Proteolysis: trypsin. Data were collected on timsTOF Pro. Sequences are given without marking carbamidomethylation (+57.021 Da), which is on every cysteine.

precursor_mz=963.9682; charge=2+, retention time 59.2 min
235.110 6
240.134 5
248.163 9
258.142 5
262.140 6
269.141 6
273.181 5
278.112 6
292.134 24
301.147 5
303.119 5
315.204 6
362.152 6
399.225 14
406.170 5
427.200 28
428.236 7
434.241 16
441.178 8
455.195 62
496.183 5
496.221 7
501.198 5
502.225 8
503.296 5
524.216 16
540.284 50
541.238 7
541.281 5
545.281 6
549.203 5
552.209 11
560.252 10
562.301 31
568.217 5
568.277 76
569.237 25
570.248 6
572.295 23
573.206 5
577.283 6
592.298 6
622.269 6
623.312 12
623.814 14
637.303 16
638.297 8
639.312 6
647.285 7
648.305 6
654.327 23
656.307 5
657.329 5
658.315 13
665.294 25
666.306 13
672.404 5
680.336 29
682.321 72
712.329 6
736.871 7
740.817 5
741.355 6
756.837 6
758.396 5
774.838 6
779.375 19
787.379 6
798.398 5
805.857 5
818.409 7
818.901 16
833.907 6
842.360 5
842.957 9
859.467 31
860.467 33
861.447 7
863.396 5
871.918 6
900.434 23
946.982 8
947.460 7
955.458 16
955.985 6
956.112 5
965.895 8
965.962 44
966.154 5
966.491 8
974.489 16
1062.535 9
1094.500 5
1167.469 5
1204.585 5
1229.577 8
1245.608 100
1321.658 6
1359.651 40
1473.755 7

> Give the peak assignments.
{"internal-AY": 235.110, "y_2": 248.163, "b_3": 292.134, "a_4": 427.200, "y_3": 434.241, "b_4": 455.195, "a_5": 540.284, "y_4-NH3": 545.281, "y_4": 562.301, "b_5": 568.277, "y_11++": 623.312, "y_11++ isotope": 623.814, "a_6": 654.327, "b_6-NH3": 665.294, "y_12++": 680.336, "b_6": 682.321, "y_13++": 736.871, "b_7": 779.375, "y_14++": 818.409, "y_7": 859.467, "y_7 isotope": 860.467, "parent-NH3++": 955.458, "y_8": 974.489, "y_11": 1245.608, "y_12": 1359.651}

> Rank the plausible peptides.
{"GAYYINPSSDPTVQWTK": 0.99}

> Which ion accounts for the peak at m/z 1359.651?
m/z 1359.651 is assigned as y_12, that is, the last 12 residues (NPSSDPTVQWTK), charge 1+.

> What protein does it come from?
Laminin-G (B3G400), residues 754 to 770 (shared; other genes: 1).